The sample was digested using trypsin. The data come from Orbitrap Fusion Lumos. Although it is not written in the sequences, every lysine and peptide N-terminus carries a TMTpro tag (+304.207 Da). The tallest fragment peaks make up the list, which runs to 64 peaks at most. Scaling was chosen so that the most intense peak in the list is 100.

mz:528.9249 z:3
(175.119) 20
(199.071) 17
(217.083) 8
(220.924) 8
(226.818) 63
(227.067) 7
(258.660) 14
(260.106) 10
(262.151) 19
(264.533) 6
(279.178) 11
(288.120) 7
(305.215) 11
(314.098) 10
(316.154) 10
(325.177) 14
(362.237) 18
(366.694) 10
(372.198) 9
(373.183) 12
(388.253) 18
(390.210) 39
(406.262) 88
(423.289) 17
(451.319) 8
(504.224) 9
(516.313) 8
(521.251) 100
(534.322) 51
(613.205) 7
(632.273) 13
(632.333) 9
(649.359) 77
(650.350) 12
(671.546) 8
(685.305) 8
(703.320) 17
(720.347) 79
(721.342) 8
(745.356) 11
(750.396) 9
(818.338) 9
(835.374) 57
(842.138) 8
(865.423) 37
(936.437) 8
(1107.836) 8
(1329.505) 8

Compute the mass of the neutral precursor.
1583.753 Da, from (m/z − 1.00728) × 3.

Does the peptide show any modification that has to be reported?
No, none to report.

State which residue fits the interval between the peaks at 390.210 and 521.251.
With a residue mass of 131.040, methionine (M) matches the gap of 131.041.

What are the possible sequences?
TQDTDAQMQSR [0.99]

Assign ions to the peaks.
y(1) = 175.119 | y(2) = 262.151 | y(3) = 390.210 | y(4) = 521.251 | y(6) = 720.347 | y(7) = 835.374 | b(1) = 406.262 | b(2) = 534.322 | b(4) = 750.396 | b(5) = 865.423 | y(3)-H2O = 372.198 | y(3)-NH3 = 373.183 | y(4)-NH3 = 504.224 | y(5)-H2O²⁺ = 316.154 | y(6)-NH3 = 703.320 | b(2)-H2O = 516.313 | internal DT-H2O = 199.071 | internal DT = 217.083 | internal QM = 260.106 | internal TDA = 288.120 | whole tag = 305.215

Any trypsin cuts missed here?
No.

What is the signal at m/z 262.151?
The ion observed at m/z 262.151 is y(2). It represents the last 2 residues (SR), charge 1+.

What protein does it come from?
Membrane protein necessary for nodulation/competitiveness (nfeD, Q6MKS8), residues 361 to 371.